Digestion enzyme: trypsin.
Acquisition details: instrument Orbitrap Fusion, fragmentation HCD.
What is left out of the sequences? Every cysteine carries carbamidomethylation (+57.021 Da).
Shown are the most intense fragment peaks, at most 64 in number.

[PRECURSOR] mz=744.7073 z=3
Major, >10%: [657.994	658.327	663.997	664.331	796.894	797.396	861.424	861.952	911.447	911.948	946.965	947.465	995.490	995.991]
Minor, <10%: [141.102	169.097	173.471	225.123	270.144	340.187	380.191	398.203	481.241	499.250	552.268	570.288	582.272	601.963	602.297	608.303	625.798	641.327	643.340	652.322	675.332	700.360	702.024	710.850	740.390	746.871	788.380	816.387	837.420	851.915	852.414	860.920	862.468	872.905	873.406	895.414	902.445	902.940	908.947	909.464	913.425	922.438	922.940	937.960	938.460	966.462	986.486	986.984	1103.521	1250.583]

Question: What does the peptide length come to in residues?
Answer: 21 amino acid residues.

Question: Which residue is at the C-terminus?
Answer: Lysine, symbol K.

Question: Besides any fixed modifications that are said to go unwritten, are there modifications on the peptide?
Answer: Yes, namely acetylation on the N-terminus.

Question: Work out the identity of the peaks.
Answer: 643.340 [y_6] | 700.360 [y_7 +G] | 837.420 [y_8 +H] | 966.462 [y_9 +E] | 1103.521 [y_10 +H] | 552.268 [y_10^2+] | 1250.583 [y_11 +F] | 625.798 [y_11^2+] | 675.332 [y_12^2+ +V] | 710.850 [y_13^2+ +A] | 796.894 [y_15^2+ +TA] | 860.920 [y_16^2+ +Q] | 911.447 [y_17^2+ +T] | 946.965 [y_18^2+ +A] | 995.490 [y_19^2+ +P] | 663.997 [y_19^3+] | 340.187 [b_3 +[+42.0106]-SIP] | 788.380 [y_15-17^2+] | 851.915 [y_16-18^2+] | 852.414 [y_16-17^2+] | 902.445 [y_17-18^2+] | 902.940 [y_17-17^2+] | 937.960 [y_18-18^2+] | 938.460 [y_18-17^2+] | 986.486 [y_19-18^2+] | 986.984 [y_19-17^2+] | 225.123 [b_2-18] | 270.144 [int(PAT)] | 398.203 [int(PATQ)] | 499.250 [int(PATQT)] | 570.288 [int(PATQTA)] | 664.331 [y_19^3+ 13C] | 797.396 [y_15^2+ 13C] | 861.424 [y_16^2+ 13C] | 911.948 [y_17^2+ 13C] | 947.465 [y_18^2+ 13C] | 995.991 [y_19^2+ 13C]

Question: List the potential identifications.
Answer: [+42.0106]-SIPATQTAAVFHEHGGPENVK, probability 99%